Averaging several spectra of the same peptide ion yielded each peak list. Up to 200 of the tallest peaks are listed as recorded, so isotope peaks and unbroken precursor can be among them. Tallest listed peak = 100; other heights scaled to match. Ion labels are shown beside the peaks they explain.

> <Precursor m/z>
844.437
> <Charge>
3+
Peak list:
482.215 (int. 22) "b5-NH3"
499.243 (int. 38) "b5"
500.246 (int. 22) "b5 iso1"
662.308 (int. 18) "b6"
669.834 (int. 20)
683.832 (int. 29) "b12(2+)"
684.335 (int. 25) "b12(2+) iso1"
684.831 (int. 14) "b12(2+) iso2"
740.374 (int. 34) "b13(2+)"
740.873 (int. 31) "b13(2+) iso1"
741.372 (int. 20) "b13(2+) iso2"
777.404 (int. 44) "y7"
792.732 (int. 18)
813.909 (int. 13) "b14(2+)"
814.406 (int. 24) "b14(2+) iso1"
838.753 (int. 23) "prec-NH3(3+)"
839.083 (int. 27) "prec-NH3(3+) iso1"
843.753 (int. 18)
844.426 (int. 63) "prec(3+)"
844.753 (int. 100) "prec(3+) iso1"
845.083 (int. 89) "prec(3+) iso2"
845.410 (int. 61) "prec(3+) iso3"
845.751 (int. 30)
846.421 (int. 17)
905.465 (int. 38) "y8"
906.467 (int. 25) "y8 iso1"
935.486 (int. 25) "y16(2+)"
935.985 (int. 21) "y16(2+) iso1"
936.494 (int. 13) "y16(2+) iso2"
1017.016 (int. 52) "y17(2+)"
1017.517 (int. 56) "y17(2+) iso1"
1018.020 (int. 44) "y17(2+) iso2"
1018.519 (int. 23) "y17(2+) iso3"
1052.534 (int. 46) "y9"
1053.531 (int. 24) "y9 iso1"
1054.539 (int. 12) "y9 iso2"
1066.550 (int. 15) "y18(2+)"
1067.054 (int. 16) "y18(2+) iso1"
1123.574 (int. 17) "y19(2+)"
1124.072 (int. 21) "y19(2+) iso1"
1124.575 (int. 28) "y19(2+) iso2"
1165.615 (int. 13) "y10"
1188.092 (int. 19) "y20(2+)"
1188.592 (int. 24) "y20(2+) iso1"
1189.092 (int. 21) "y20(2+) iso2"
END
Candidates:
#1 GVENVYTQHQPLLFQTMEGIVK (very likely, 90%)
Bond coverage: 9 of 21; Order taken from the database: G1-V2, T7-L12, T16-K22

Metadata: The biological material was derived from Zea mays. Dissociation method: CID.